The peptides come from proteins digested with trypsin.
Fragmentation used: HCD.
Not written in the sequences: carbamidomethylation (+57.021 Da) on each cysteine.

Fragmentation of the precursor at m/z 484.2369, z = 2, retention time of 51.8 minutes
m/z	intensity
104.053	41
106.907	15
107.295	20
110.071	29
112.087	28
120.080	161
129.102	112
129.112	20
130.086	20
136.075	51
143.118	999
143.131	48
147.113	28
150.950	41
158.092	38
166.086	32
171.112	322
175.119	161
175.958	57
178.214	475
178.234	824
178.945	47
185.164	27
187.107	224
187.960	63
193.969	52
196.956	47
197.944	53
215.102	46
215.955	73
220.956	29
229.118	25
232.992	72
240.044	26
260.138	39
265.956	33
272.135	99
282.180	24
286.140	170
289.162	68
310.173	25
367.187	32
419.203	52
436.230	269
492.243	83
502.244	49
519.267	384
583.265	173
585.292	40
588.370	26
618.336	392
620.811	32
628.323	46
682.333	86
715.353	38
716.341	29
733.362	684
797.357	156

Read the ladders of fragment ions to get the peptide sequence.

The uncharged mass of the precursor at m/z 484.2369 (2+) is 966.459 Da.

y-ion series, C-terminus onward, starting at 19.018 (water plus a proton):
y1 175.119: +156.101 = R
y2 289.162: +114.043 = N
y3 436.230: +147.068 = F
y4 583.265: +147.035 = M(+15.99)
y5 682.333: +99.068 = V
y6 797.357: +115.024 = D
Between the last y ion and the whole peptide (MH+): 170.11 = a gap that could be A + V, or G + L/I

Series: b; read from: N-terminus; start: a proton (1.007):
b2 171.112: +170.105 = a gap that could be A + V, or G + L/I
b3 286.140: +115.028 = D

Reading, N- to C-terminus: <170.105>DVM[Oxidation]FNR (unresolved stretches are given as masses).

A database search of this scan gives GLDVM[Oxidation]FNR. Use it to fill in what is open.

GL accounts for the 170.105 gap (calc. 170.106).
Its calculated mass is 966.459 Da, and the precursor gives 966.459.

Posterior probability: 99%
Peaks accounted for: 104.053 -> imm. M, 112.087 -> imm. R-NH3, 120.080 -> imm. F, 143.118 -> a2, 158.092 -> y1-NH3, 171.112 -> b2, 175.119 -> y1, 272.135 -> y2-NH3, 286.140 -> b3, 289.162 -> y2, 419.203 -> y3-NH3, 436.230 -> y3, 519.267 -> y4-CH4SO, 583.265 -> y4, 618.336 -> y5-CH4SO, 682.333 -> y5, 733.362 -> y6-CH4SO, 797.357 -> y6